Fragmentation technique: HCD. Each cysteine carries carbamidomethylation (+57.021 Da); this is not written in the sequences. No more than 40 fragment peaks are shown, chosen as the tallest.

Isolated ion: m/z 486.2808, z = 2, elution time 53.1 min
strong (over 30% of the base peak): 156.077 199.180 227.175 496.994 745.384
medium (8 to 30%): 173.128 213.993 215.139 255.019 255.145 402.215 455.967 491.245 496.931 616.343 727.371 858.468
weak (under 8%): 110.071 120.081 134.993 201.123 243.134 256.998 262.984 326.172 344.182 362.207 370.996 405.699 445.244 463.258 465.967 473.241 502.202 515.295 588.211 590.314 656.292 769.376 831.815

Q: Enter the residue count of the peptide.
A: A total of 8 residues.

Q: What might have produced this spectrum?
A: LLETLFVH
Posterior probability: 99%

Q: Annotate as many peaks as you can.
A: 110.071 is imm(H), 120.081 is imm(F), 156.077 is y1, 199.180 is a2, 215.139 is int(TL), 227.175 is b2, 243.134 is int(LE), 255.145 is y2, 326.172 is int(LET-H2O), 344.182 is int(LET), 362.207 is int(TLF), 402.215 is y3, 491.245 is int(ETLF), 515.295 is y4, 616.343 is y5, 727.371 is y6-H2O, 745.384 is y6, 858.468 is y7

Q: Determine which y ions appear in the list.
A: y1, y2, y3, y4, y5, y6 and y7.

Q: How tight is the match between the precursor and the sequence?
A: Theoretical m/z 486.2817; mass error -1.8 ppm.

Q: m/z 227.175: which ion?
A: m/z 227.175 is due to b2, that is, the first 2 residues (LL), charge 1+.